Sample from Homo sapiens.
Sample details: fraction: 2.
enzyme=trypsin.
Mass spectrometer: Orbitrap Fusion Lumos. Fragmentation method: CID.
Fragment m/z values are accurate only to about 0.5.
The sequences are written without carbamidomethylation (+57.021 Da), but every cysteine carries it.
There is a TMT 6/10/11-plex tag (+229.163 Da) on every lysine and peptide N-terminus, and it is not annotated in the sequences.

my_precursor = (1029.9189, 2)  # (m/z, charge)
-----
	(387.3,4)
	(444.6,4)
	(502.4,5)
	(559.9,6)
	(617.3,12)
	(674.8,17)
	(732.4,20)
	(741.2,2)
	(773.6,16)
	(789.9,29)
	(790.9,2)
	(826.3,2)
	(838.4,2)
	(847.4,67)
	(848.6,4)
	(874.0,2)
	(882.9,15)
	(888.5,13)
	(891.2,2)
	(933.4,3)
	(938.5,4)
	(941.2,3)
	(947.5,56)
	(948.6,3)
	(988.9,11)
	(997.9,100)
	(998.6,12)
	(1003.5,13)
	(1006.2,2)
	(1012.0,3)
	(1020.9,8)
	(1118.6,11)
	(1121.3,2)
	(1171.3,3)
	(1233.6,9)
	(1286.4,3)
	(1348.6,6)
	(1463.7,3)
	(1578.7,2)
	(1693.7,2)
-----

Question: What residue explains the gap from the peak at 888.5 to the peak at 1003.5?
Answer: The observed gap, 115.0, agrees with the residue mass of aspartate (D), 115.0.

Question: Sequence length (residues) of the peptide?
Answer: Its length is 14 residues.

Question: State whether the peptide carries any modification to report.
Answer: Yes. To report: oxidation on M14.

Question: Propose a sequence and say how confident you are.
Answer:
1. AKDDDDDDDDDAEM(ox) (98%)

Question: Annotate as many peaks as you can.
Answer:
b7^2+	617.3
b8^2+	674.8
b9^2+	732.4
b3	773.6
b10^2+	789.9
y7	826.3
b11^2+	847.4
b12^2+	882.9
b4	888.5
y8	941.2
b13^2+	947.5
b5	1003.5
parent-18^2+	1020.9
b6	1118.6
y10	1171.3
b7	1233.6
y11	1286.4
b8	1348.6
b9	1463.7
b10	1578.7
b11	1693.7